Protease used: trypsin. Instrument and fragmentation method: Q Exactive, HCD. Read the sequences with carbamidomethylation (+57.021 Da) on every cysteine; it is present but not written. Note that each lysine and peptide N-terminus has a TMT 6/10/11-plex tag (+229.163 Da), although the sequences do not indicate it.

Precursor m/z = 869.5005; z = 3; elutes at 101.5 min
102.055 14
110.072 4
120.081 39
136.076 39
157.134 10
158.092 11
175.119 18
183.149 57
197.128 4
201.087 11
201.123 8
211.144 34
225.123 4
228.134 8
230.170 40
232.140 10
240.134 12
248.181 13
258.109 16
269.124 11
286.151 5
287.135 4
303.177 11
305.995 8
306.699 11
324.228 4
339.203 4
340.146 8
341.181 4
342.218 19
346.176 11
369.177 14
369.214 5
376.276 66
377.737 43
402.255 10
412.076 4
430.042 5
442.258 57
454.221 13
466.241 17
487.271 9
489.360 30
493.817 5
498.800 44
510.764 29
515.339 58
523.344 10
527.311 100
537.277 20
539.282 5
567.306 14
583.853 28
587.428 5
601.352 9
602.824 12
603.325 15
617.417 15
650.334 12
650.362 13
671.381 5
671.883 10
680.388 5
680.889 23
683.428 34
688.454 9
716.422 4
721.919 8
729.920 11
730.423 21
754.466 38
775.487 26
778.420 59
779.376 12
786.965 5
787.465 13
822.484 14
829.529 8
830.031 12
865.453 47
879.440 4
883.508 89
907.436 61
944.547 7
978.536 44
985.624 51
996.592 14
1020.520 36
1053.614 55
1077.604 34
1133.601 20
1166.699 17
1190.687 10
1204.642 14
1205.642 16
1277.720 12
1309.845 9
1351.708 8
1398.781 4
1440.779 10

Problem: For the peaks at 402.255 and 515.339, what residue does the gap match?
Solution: It works out to 113.084, which fits leucine or isoleucine (L/I) (residue mass 113.084).

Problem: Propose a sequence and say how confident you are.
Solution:
1) TALPAAELGLYSLVLSGALAYAGR, 99%

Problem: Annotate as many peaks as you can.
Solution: imm. E 102.055; imm. Y 136.076; y1-17 158.092; y1 175.119; whole tag 230.170; y2 232.140; internal PAA 240.134; y3-17 286.151; y3 303.177; internal PAAE 369.177; b2 402.255; y4 466.241; b3 515.339; y5 537.277; internal PAAELG 539.282; y6 650.362; b5 683.428; b6 754.466; y8 778.420; y9 865.453; b7 883.508; y10 978.536; b8 996.592; b9 1053.614; y11 1077.604; b10 1166.699; y12 1190.687; y13 1277.720; b12-18 1398.781; y14 1440.779

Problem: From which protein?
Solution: Protein-cysteine N-palmitoyltransferase HHAT-like protein (Hhatl, Q9D1G3), residues 5 to 28.

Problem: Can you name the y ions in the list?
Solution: y1, y2, y3, y4, y5, y6, y8, y9, y10, y11, y12, y13 and y14.

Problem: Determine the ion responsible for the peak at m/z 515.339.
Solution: m/z 515.339: b3, the first 3 residues (TAL), charge 1+.

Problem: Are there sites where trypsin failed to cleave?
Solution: None present.